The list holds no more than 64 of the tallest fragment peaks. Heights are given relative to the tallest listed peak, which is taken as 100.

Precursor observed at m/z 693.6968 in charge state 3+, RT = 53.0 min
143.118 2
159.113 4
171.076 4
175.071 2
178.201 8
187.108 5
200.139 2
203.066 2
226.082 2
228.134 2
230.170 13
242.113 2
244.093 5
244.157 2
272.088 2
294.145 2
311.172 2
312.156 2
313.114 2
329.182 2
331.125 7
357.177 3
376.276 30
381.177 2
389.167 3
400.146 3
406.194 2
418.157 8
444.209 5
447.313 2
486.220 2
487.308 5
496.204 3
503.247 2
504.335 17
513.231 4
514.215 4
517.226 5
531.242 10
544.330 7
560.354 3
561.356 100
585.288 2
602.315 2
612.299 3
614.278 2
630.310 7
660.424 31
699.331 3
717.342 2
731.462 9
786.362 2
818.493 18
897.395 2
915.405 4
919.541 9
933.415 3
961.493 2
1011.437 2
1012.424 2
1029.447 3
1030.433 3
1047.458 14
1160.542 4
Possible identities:
1) VSSDQLSSENLTSAVGQK[+229.1629]	0.99
Error: -0.4 ppm
Backbone bonds with an ion: 14 of 17
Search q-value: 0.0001
From protein: von Willebrand factor A domain-containing protein 8 (Vwa8, Q8CC88)
Residues: 1334-1351
Neutral mass: 2078.069 Da
Stretches of unproven order: V1-S2, S3-D4, S8-E9
Fragment ions:
143.118 2 none
159.113 4 a2
171.076 4 none
175.071 2 int(SS)
178.201 8 none
187.108 5 b2
200.139 2 int(NL-CO)
203.066 2 int(SD)
226.082 2 none
228.134 2 int(NL)
230.170 13 intact tag
242.113 2 none
244.093 5 int(DQ)
244.157 2 y2-NH3 2+
272.088 2 none
294.145 2 none
311.172 2 int(QLS-H2O)
312.156 2 none
313.114 2 int(SDQ-H2O)
329.182 2 int(QLS)
331.125 7 int(SDQ)
357.177 3 int(DQL)
376.276 30 y1
381.177 2 none
389.167 3 b4
400.146 3 none
406.194 2 none
418.157 8 int(SSDQ)
444.209 5 int(SDQL)
447.313 2 none
486.220 2 none
487.308 5 y2-NH3
496.204 3 none
503.247 2 none
504.335 17 y2
513.231 4 none
514.215 4 none
517.226 5 b5
531.242 10 none
544.330 7 y3-NH3
560.354 3 none
561.356 100 y3
585.288 2 none
602.315 2 a6
612.299 3 b6-H2O
614.278 2 none
630.310 7 b6
660.424 31 y4
699.331 3 b7-H2O
717.342 2 b7
731.462 9 y5
786.362 2 b8-H2O
818.493 18 y6
897.395 2 none
915.405 4 b9-H2O
919.541 9 y7
933.415 3 b9
961.493 2 none
1011.437 2 none
1012.424 2 none
1029.447 3 b10-H2O
1030.433 3 b10-NH3
1047.458 14 b10
1160.542 4 b11

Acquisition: The sample was taken from Mus musculus. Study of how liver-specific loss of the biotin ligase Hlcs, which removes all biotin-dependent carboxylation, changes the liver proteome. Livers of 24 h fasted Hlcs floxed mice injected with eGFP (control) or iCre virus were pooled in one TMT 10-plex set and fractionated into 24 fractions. Sample conditions: run type: fraction series; material: liver; genotype: Hlcs floxed; time: 24 h fasted; tmt mix: eGFP-injected control and iCre-injected Hlcs liver knockout; fraction: 19. The digestion used trypsin. Instrument: Orbitrap Fusion Lumos, HCD.